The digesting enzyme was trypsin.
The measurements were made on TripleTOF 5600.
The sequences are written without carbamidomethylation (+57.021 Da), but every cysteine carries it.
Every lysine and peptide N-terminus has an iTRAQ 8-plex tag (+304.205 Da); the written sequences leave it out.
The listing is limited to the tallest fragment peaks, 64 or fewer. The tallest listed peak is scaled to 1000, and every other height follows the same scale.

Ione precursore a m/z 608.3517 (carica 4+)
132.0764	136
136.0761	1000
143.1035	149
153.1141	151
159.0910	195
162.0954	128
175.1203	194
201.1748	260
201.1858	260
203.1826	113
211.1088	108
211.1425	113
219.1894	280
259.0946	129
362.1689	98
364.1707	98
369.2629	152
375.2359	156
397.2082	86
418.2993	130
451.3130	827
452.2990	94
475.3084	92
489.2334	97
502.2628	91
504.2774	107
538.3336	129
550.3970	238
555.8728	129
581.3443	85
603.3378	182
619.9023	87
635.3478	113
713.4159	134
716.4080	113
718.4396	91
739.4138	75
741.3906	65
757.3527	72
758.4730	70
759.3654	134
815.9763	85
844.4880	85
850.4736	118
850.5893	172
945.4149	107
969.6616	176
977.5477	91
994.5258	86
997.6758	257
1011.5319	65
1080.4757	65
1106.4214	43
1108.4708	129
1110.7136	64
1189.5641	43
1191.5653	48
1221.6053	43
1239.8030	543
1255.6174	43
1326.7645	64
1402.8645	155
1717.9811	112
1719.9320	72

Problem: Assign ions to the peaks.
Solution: immonium Y = 136.0761 | b1++ = 369.2629 | y1 = 451.3130 | y2 = 550.3970 | b4++ = 555.8728 | b7++ = 758.4730 | b8++ = 815.9763 | b9-H2O++ = 850.4736 | b2 = 850.5893 | a3 = 969.6616 | b3 = 997.6758 | y6-NH3 = 1011.5319 | b4 = 1110.7136 | b5 = 1239.8030 | b6 = 1402.8645 | b9 = 1717.9811

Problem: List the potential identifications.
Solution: KLFIEYLDSYVK
ID confidence: 0.99

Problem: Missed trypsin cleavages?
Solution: 1, on the C-terminal side of K1.

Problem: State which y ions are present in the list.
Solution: y1 and y2.